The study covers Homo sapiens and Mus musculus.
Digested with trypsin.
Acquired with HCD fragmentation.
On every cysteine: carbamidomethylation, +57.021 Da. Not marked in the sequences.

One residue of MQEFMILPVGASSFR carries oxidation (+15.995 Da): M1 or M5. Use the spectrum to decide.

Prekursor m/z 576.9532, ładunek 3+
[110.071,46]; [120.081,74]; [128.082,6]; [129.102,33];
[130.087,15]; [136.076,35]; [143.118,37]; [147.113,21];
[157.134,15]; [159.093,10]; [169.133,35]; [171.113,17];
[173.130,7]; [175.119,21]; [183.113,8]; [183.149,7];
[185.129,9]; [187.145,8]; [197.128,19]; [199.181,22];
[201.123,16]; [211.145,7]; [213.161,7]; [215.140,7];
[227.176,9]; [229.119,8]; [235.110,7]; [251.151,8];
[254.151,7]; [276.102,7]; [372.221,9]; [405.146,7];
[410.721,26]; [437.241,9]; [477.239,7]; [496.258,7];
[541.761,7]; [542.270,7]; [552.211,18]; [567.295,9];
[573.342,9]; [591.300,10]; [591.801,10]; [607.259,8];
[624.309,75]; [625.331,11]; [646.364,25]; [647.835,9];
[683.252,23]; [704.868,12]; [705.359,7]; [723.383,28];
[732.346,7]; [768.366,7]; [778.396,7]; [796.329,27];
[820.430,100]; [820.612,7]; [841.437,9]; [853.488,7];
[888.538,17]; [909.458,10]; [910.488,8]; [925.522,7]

ion(s): b2 at 276.102, b3 at 405.146 and b4 at 552.211 | fits: M1 | does not fit: M5. The site is M1: M(+15.99)QEFMILPVGASSFR.

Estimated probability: 0.99
Matched peaks: y1 175.12 | y4 496.26 | y5 567.30 | y6 624.31 | y7 723.38 | y8 820.43 | y8(2+) 410.72 | b2 276.10 | b3 405.15 | b4 552.21 | b5 683.25 | b6 796.33 | y7-H2O 705.36 | int. PVG 254.15 | imm. F 120.08